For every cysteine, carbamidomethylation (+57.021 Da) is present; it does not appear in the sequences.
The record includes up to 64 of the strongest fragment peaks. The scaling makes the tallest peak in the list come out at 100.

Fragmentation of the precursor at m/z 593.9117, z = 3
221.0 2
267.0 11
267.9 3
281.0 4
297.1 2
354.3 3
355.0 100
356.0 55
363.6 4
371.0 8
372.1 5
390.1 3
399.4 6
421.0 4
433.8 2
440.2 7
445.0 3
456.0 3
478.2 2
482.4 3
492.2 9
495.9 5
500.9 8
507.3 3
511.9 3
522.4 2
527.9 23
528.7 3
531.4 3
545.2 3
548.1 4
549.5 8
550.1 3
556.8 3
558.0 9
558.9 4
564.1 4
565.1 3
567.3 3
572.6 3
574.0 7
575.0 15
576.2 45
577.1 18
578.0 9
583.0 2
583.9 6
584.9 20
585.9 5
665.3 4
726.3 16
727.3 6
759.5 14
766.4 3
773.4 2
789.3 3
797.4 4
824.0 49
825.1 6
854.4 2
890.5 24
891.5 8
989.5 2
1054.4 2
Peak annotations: 421.0 = y4 | 558.0 = y5 +H | 726.3 = y7 +PA | 797.4 = y8 +A | 556.8 = y11++ +DAE | 789.3 = y16++ | 854.4 = b9 | 492.2 = b10++ +E | 1054.4 = b11 +A | 527.9 = b11++ | 576.2 = b12++ +P | 759.5 = b16++ | 824.0 = b17++ +E | 371.0 = b4-H2O | 558.9 = y5 isotope | 727.3 = y7 isotope
Peptide call: MAADHAADAEAPAHSAED - high
Modifications: none
Theoretical neutral mass: 1778.7166 Da
Precursor error: -1.9 ppm
Matched intensity: 33%
Bonds covered: 10 of 17
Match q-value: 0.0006

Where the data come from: Protease: trypsin. How were the ions fragmented? By CID. Fragment m/z values are accurate only to about 0.5.